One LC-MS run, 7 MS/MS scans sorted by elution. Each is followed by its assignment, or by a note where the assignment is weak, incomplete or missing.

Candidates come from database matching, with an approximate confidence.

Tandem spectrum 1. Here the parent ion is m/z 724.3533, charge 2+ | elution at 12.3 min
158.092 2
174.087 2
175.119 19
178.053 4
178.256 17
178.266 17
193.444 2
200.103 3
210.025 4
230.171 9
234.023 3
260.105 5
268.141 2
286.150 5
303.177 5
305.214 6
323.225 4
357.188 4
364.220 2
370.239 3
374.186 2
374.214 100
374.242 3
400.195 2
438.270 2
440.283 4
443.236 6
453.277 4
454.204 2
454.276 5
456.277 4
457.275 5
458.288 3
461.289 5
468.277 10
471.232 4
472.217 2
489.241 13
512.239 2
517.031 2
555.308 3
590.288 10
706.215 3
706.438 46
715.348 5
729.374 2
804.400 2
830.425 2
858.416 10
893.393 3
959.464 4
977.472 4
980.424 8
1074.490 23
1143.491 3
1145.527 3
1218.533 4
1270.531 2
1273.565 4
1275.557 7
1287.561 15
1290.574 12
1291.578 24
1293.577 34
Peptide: [TMTpro]-YSSSETN[Deamidated]AQR
Probability: 99%
PTMs: a TMTpro tag on the N-terminus and deamidation on N7 | Protein: Carnitine O-palmitoyltransferase 1, muscle isoform (Cpt1b, Q924X2)
Annotated peaks:
158.092 2 y1-17
174.087 2 ?
175.119 19 y1
178.053 4 ?
178.256 17 ?
178.266 17 ?
193.444 2 ?
200.103 3 int. AQ
210.025 4 ?
230.171 9 ?
234.023 3 ?
260.105 5 ?
268.141 2 ?
286.150 5 y2-17
303.177 5 y2
305.214 6 tag ion
323.225 4 ?
357.188 4 y3-17
364.220 2 ?
370.239 3 ?
374.186 2 ?
374.214 100 y3
374.242 3 ?
400.195 2 ?
438.270 2 ?
440.283 4 a1
443.236 6 ?
453.277 4 ?
454.204 2 ?
454.276 5 ?
456.277 4 ?
457.275 5 ?
458.288 3 ?
461.289 5 ?
468.277 10 b1
471.232 4 y4-18
472.217 2 y4-17
489.241 13 y4
512.239 2 ?
517.031 2 ?
555.308 3 b2
590.288 10 y5
706.215 3 ?
706.438 46 ?
715.348 5 parent-18^2
729.374 2 b4
804.400 2 ?
830.425 2 a5
858.416 10 b5
893.393 3 y8
959.464 4 b6
977.472 4 ?
980.424 8 y9
1074.490 23 b7
1143.491 3 ?
1145.527 3 b8
1218.533 4 ?
1270.531 2 ?
1273.565 4 ?
1275.557 7 ?
1287.561 15 ?
1290.574 12 ?
1291.578 24 ?
1293.577 34 ?

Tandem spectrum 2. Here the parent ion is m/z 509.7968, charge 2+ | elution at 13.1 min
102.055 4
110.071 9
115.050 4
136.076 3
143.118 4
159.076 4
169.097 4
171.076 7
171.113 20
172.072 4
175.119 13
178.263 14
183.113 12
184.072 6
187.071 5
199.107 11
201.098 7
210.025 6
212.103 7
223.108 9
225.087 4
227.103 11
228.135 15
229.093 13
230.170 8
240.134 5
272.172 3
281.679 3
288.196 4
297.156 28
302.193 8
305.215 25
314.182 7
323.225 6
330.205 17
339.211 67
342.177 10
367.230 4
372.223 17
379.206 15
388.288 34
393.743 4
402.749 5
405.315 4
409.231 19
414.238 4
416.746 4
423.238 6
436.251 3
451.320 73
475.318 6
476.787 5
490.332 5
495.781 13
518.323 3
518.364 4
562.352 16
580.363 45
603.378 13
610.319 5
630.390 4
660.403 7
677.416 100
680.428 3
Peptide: LGGNPEK[TMTpro]
Probability: 95%
PTMs: a TMTpro tag on K7 | Protein: Cytoplasmic aconitate hydratase (Aco1, P28271)
Annotated peaks:
102.055 4 immonium E
110.071 9 ?
115.050 4 ?
136.076 3 ?
143.118 4 a2
159.076 4 ?
169.097 4 ?
171.076 7 ?
171.113 20 b2
172.072 4 ?
175.119 13 ?
178.263 14 ?
183.113 12 ?
184.072 6 ?
187.071 5 ?
199.107 11 ?
201.098 7 ?
210.025 6 ?
212.103 7 ?
223.108 9 ?
225.087 4 ?
227.103 11 ?
228.135 15 b3
229.093 13 int. GGN
230.170 8 ?
240.134 5 ?
272.172 3 ?
281.679 3 ?
288.196 4 ?
297.156 28 ?
302.193 8 ?
305.215 25 tag ion
314.182 7 a4
323.225 6 ?
330.205 17 ?
339.211 67 ?
342.177 10 b4
367.230 4 ?
372.223 17 ?
379.206 15 ?
388.288 34 ?
393.743 4 ?
402.749 5 ?
405.315 4 ?
409.231 19 ?
414.238 4 ?
416.746 4 ?
423.238 6 ?
436.251 3 ?
451.320 73 y1
475.318 6 ?
476.787 5 ?
490.332 5 ?
495.781 13 ?
518.323 3 ?
518.364 4 ?
562.352 16 y2-18
580.363 45 y2
603.378 13 ?
610.319 5 ?
630.390 4 ?
660.403 7 ?
677.416 100 y3
680.428 3 ?

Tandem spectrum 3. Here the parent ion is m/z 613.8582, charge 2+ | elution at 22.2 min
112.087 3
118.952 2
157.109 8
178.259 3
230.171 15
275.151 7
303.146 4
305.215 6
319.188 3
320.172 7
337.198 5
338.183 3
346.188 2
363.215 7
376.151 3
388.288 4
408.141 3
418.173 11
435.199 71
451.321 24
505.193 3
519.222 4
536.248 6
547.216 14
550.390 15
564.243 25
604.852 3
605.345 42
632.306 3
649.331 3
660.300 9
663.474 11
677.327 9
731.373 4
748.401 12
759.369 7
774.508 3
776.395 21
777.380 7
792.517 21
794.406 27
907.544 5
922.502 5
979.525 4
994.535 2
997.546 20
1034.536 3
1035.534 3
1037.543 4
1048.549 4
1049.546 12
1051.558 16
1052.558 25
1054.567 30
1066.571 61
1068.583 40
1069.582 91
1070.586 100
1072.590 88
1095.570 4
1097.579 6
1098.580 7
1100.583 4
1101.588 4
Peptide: RYDEIVK[TMTpro]
Probability: 99%
PTMs: a TMTpro tag on K7 | Protein: Elongation factor 1-alpha 2 (Eef1a2, P62631)
Annotated peaks:
112.087 3 immonium R-17
118.952 2 ?
157.109 8 ?
178.259 3 ?
230.171 15 ?
275.151 7 ?
303.146 4 b2-17
305.215 6 tag ion
319.188 3 ?
320.172 7 b2
337.198 5 ?
338.183 3 ?
346.188 2 ?
363.215 7 ?
376.151 3 ?
388.288 4 ?
408.141 3 int. YDE
418.173 11 b3-17
435.199 71 b3
451.321 24 y1
505.193 3 ?
519.222 4 ?
536.248 6 a4
547.216 14 b4-17
550.390 15 y2
564.243 25 b4
604.852 3 parent-18^2
605.345 42 parent-17^2
632.306 3 ?
649.331 3 a5
660.300 9 b5-17
663.474 11 y3
677.327 9 b5
731.373 4 ?
748.401 12 a6
759.369 7 b6-17
774.508 3 y4-18
776.395 21 b6
777.380 7 ?
792.517 21 y4
794.406 27 ?
907.544 5 y5
922.502 5 ?
979.525 4 ?
994.535 2 ?
997.546 20 ?
1034.536 3 ?
1035.534 3 ?
1037.543 4 ?
1048.549 4 ?
1049.546 12 ?
1051.558 16 ?
1052.558 25 ?
1054.567 30 ?
1066.571 61 ?
1068.583 40 ?
1069.582 91 ?
1070.586 100 ?
1072.590 88 ?
1095.570 4 ?
1097.579 6 ?
1098.580 7 ?
1100.583 4 ?
1101.588 4 ?

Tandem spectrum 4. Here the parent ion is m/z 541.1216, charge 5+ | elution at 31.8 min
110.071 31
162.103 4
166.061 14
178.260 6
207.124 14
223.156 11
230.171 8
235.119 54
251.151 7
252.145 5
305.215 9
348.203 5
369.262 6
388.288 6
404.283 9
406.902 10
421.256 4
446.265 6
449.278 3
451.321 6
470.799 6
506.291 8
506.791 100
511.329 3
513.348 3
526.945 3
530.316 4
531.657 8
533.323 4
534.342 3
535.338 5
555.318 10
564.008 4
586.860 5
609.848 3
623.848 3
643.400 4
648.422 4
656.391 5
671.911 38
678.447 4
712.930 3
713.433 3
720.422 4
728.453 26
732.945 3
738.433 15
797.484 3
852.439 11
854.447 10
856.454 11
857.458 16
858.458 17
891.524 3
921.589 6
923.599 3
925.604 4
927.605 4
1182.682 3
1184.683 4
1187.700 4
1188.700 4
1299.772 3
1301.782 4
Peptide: [TMTpro]-K[TMTpro]C[Carbamidomethyl]DPHIGLLHR[Dimethyl]GTEK[TMTpro]
Probability: 90%
PTMs: a TMTpro tag on the N-terminus, a TMTpro tag on K1, carbamidomethylation on C2, dimethylation on R11 and a TMTpro tag on K15 | Protein: NADH dehydrogenase [ubiquinone] iron-sulfur protein 2, mitochondrial (Ndufs2, Q91WD5)
Annotated peaks:
110.071 31 immonium H
162.103 4 ?
166.061 14 ?
178.260 6 ?
207.124 14 int. PH-28
223.156 11 int. HI-28
230.171 8 ?
235.119 54 int. PH
251.151 7 int. HI
252.145 5 ?
305.215 9 tag ion
348.203 5 int. PHI
369.262 6 b1^2
388.288 6 ?
404.283 9 ?
406.902 10 ?
421.256 4 int. HIGL
446.265 6 ?
449.278 3 b2^2
451.321 6 y1
470.799 6 ?
506.291 8 ?
506.791 100 b3^2
511.329 3 ?
513.348 3 ?
526.945 3 ?
530.316 4 y6^2
531.657 8 y11^3
533.323 4 ?
534.342 3 ?
535.338 5 ?
555.318 10 b4^2
564.008 4 y12^3
586.860 5 y7^2
609.848 3 ?
623.848 3 b5^2
643.400 4 y8^2
648.422 4 ?
656.391 5 ?
671.911 38 y9^2
678.447 4 ?
712.930 3 ?
713.433 3 ?
720.422 4 y4-18
728.453 26 y10^2
732.945 3 ?
738.433 15 y4
797.484 3 ?
852.439 11 ?
854.447 10 ?
856.454 11 ?
857.458 16 ?
858.458 17 ?
891.524 3 ?
921.589 6 ?
923.599 3 ?
925.604 4 ?
927.605 4 ?
1182.682 3 ?
1184.683 4 ?
1187.700 4 ?
1188.700 4 ?
1299.772 3 ?
1301.782 4 ?

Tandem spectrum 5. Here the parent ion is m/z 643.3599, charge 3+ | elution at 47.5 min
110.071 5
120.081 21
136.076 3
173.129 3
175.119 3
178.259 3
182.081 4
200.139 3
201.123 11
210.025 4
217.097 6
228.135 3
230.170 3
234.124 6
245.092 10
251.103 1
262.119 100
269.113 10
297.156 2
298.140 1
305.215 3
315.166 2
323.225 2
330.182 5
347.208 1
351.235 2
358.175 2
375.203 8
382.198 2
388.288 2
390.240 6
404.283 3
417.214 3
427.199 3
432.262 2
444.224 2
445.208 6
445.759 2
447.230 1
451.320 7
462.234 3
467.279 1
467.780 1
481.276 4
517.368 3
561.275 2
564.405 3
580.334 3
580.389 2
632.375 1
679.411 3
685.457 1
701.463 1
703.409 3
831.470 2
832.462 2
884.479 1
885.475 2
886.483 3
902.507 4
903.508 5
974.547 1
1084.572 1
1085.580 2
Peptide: [TMTpro]-FAGVM[Oxidation]QAAQAASISVR isolated at M+1
Probability: 80%
Annotated peaks:
110.071 5 ?
120.081 21 immonium F
136.076 3 ?
173.129 3 ?
175.119 3 y1
178.259 3 ?
182.081 4 ?
200.139 3 ?
201.123 11 ?
210.025 4 ?
217.097 6 ?
228.135 3 ?
230.170 3 ?
234.124 6 ?
245.092 10 ?
251.103 1 ?
262.119 100 ?
269.113 10 ?
297.156 2 ?
298.140 1 ?
305.215 3 tag ion
315.166 2 ?
323.225 2 ?
330.182 5 ?
347.208 1 ?
351.235 2 ?
358.175 2 ?
375.203 8 ?
382.198 2 ?
388.288 2 ?
390.240 6 ?
404.283 3 ?
417.214 3 ?
427.199 3 ?
432.262 2 ?
444.224 2 ?
445.208 6 ?
445.759 2 ?
447.230 1 ?
451.320 7 ?
462.234 3 ?
467.279 1 ?
467.780 1 ?
481.276 4 ?
517.368 3 ?
561.275 2 ?
564.405 3 ?
580.334 3 ?
580.389 2 ?
632.375 1 y6
679.411 3 b4
685.457 1 ?
701.463 1 ?
703.409 3 y7
831.470 2 y8
832.462 2 ?
884.479 1 ?
885.475 2 y9-17
886.483 3 y9-17 13C
902.507 4 y9
903.508 5 y9 13C
974.547 1 ?
1084.572 1 y11-17
1085.580 2 y11-17 13C

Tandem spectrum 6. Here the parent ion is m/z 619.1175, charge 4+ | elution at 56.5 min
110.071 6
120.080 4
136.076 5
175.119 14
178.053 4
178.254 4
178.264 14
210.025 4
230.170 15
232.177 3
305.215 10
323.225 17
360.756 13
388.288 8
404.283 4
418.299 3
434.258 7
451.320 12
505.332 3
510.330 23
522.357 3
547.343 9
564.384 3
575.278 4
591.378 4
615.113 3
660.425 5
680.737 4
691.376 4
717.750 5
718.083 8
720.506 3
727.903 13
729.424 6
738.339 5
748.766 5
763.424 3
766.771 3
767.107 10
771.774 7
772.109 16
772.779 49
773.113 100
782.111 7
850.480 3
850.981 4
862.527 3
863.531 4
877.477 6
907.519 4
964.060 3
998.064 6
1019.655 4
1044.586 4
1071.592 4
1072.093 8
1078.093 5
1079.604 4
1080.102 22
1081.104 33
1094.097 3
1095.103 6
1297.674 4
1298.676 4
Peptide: [TMTpro]-LQ[Deamidated]IRHEQISDLDRLK[TMTpro]
Probability: 50%
Annotated peaks:
110.071 6 immonium H
120.080 4 ?
136.076 5 ?
175.119 14 ?
178.053 4 ?
178.254 4 ?
178.264 14 ?
210.025 4 ?
230.170 15 ?
232.177 3 ?
305.215 10 tag ion
323.225 17 ?
360.756 13 y3^2
388.288 8 ?
404.283 4 ?
418.299 3 b1
434.258 7 ?
451.320 12 y1
505.332 3 ?
510.330 23 ?
522.357 3 ?
547.343 9 b2
564.384 3 ?
575.278 4 ?
591.378 4 ?
615.113 3 ?
660.425 5 b3
680.737 4 ?
691.376 4 ?
717.750 5 ?
718.083 8 ?
720.506 3 y3
727.903 13 ?
729.424 6 ?
738.339 5 ?
748.766 5 ?
763.424 3 b10^2
766.771 3 ?
767.107 10 ?
771.774 7 ?
772.109 16 ?
772.779 49 ?
773.113 100 ?
782.111 7 ?
850.480 3 ?
850.981 4 ?
862.527 3 ?
863.531 4 ?
877.477 6 b12^2
907.519 4 y12^2
964.060 3 y13^2
998.064 6 ?
1019.655 4 ?
1044.586 4 ?
1071.592 4 ?
1072.093 8 ?
1078.093 5 ?
1079.604 4 ?
1080.102 22 ?
1081.104 33 ?
1094.097 3 ?
1095.103 6 ?
1297.674 4 ?
1298.676 4 ?

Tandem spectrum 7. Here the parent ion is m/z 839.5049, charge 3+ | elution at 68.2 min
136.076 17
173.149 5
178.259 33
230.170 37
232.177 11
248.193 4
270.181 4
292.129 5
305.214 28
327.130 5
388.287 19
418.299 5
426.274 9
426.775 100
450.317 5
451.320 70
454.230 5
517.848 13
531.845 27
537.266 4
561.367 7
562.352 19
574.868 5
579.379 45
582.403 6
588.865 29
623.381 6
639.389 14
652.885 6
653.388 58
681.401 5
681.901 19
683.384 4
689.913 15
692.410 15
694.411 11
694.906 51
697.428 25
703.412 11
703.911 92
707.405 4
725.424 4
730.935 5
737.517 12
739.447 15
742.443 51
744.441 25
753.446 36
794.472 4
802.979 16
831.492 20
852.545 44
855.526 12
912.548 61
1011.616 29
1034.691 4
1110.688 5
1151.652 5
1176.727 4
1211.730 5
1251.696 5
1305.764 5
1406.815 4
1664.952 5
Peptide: [TMTpro]-K[TMTpro]DPLNETVVGLYQK[TMTpro]
Probability: 99%
PTMs: a TMTpro tag on the N-terminus, a TMTpro tag on K1 and a TMTpro tag on K14 | Termini: one end was not made by the enzyme
Annotated peaks:
136.076 17 immonium Y
173.149 5 ?
178.259 33 ?
230.170 37 ?
232.177 11 ?
248.193 4 ?
270.181 4 int. VGL
292.129 5 int. YQ
305.214 28 tag ion
327.130 5 ?
388.287 19 ?
418.299 5 ?
426.274 9 ?
426.775 100 b2^2
450.317 5 ?
451.320 70 y1
454.230 5 int. PLNE
517.848 13 ?
531.845 27 b4^2
537.266 4 ?
561.367 7 y2-18
562.352 19 y2-17
574.868 5 ?
579.379 45 y2
582.403 6 ?
588.865 29 b5^2
623.381 6 ?
639.389 14 ?
652.885 6 ?
653.388 58 b6^2
681.401 5 ?
681.901 19 ?
683.384 4 ?
689.913 15 ?
692.410 15 ?
694.411 11 ?
694.906 51 b7-18^2
697.428 25 ?
703.412 11 ?
703.911 92 b7^2
707.405 4 ?
725.424 4 ?
730.935 5 ?
737.517 12 b1
739.447 15 ?
742.443 51 y3
744.441 25 b8-18^2
753.446 36 b8^2
794.472 4 b9-17^2
802.979 16 b9^2
831.492 20 b10^2
852.545 44 b2
855.526 12 y4
912.548 61 y5
1011.616 29 y6
1034.691 4 ?
1110.688 5 y7
1151.652 5 ?
1176.727 4 b5
1211.730 5 y8
1251.696 5 ?
1305.764 5 b6
1406.815 4 b7
1664.952 5 y12

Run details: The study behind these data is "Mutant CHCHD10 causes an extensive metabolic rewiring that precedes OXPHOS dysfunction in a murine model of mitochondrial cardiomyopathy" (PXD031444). Organism: Mus musculus. The sample: material: heart. Peptides were produced with trypsin as the protease. MS2 spectra: HCD, acquired on Orbitrap Fusion Lumos.